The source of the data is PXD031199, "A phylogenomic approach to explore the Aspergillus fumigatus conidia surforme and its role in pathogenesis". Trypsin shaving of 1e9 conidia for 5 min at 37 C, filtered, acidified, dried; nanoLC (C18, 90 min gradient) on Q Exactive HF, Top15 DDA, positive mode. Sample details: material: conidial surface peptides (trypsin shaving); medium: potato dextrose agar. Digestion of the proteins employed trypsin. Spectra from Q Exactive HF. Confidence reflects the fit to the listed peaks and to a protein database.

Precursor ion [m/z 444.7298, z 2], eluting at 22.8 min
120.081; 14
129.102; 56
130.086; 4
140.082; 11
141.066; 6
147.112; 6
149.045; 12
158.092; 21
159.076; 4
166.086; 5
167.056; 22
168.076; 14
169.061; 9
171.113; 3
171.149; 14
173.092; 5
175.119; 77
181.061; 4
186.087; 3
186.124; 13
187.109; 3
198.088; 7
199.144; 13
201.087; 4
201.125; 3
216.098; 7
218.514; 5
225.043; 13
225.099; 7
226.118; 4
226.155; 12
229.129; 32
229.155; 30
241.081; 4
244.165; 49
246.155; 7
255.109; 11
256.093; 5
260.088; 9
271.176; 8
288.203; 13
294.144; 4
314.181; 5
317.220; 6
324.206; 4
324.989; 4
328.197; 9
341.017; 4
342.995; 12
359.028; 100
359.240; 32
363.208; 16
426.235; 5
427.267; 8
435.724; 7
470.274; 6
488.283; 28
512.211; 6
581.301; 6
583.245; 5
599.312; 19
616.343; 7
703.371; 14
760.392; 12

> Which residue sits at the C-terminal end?
Arginine, written R.

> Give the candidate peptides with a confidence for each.
QGSQEALR
Posterior probability: 0.99

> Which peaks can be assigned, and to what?
175.12: y1, 359.24: y3, 488.28: y4, 158.09: a2, 599.31: y5-NH3, 168.08: b2-H2O, 703.37: y6, 288.20: y2, 760.39: y7, 255.11: b3-H2O, 169.06: b2-NH3, 271.18: y2-NH3, 616.34: y5, 435.72: precursor-H2O++, 470.27: y4-H2O, 512.21: b5-H2O, 256.09: b3-NH3, 583.25: b6-H2O, 186.09: b2

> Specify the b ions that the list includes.
b2.

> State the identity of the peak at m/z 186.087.
The ion b2 gives the peak at m/z 186.087; it corresponds to the first 2 residues (QG), charge 1+.